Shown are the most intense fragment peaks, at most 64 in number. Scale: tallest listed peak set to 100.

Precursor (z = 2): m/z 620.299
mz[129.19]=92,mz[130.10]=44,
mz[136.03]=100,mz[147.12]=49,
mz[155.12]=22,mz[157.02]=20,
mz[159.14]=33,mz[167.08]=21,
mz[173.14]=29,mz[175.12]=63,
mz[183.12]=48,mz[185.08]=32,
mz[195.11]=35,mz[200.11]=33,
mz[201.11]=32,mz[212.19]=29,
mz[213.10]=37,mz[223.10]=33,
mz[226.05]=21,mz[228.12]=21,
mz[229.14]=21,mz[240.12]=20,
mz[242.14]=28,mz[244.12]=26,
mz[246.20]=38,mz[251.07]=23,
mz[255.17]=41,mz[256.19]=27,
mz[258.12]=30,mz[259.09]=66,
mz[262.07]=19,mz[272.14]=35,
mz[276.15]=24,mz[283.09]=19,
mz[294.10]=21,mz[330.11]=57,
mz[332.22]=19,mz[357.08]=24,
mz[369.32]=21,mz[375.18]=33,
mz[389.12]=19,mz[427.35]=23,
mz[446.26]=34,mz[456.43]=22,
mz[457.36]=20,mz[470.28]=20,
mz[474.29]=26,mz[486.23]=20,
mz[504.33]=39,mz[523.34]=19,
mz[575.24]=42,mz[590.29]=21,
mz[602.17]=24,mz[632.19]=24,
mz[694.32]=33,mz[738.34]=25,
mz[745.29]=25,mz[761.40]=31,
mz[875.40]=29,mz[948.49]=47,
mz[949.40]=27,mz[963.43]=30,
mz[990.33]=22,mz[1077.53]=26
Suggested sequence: EM(ox)AFIQEVEK (prob. 99%)
Mods: oxidation on M2; Chemical formula: C54H86N12O19S; Theoretical neutral mass: 1238.5853 Da; Share of listed intensity explained: 26%; Bonds covered: 7 of 9; Organism: Mus musculus; Observed mass: 1238.583 Da; Order not fixed by the main ion series: E1-M2, A3-F4
What each peak is: 129.19 [y1-H2O+], 259.09 [b2-H2O+], 330.11 [b3-H2O+], 147.12 [y1+], 504.33 [y4+], 375.18 [y3+], 963.43 [y8+], 258.12 [y2-H2O+], 875.40 [y7-NH3+], 745.29 [y6+], 632.19 [y5+], 276.15 [y2+], 590.29 [b5-H2O+], 486.23 [y4-H2O+]

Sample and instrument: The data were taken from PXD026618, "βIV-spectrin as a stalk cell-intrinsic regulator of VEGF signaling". This sample is of Mus musculus origin. Experimental condition: material: endothelial cells. Measurements were performed with Orbitrap Fusion Lumos as the instrument. Fragment masses are of low resolution, good to about 0.5 m/z.